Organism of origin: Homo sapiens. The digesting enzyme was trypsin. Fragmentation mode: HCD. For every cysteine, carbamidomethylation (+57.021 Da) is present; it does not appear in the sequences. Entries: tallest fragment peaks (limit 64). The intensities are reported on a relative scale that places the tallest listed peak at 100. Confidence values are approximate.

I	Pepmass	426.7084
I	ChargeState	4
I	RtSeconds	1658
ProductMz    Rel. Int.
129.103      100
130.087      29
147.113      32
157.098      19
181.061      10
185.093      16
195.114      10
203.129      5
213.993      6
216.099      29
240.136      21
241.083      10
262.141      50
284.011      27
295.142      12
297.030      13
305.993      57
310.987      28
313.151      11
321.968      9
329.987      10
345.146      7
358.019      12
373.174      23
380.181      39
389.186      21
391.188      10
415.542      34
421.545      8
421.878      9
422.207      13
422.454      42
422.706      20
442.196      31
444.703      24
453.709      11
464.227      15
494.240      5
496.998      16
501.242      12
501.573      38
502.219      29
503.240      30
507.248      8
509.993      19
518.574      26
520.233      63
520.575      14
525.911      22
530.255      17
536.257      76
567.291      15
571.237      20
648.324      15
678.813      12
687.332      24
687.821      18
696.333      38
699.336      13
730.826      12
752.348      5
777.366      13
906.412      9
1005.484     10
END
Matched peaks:
129.103,y1-H2O
130.087,y1-NH3
147.113,y1
157.098,a2
185.093,b2
216.099,internal-SQ
262.141,y2
295.142,b3-H2O
313.151,b3
373.174,y3-H2O
380.181,y6-H2O++
389.186,y6++
391.188,y3
421.545,y10+++
421.878,y10+++ isotope
422.207,prec-H2O++++
422.454,prec-NH3++++
422.706,prec-NH3++++ isotope
442.196,b4
444.703,y7-H2O++
453.709,y7++
464.227,b8++
494.240,y8-H2O++
502.219,y4-H2O
503.240,y8++
507.248,y12+++
520.233,y4
536.257,y13+++
567.291,y9++
571.237,b5
648.324,y5
687.332,y11-H2O++
687.821,y11-NH3++
696.333,y11++
699.336,b6
777.366,y6
906.412,y7
1005.484,y8
Match: PSQEEKVEEKEEDK [99%]
Formula: C70H114N18O31
Theoretical neutral mass: 1702.7897 Da
Taxon: Homo sapiens
Order not shown by the fragments: none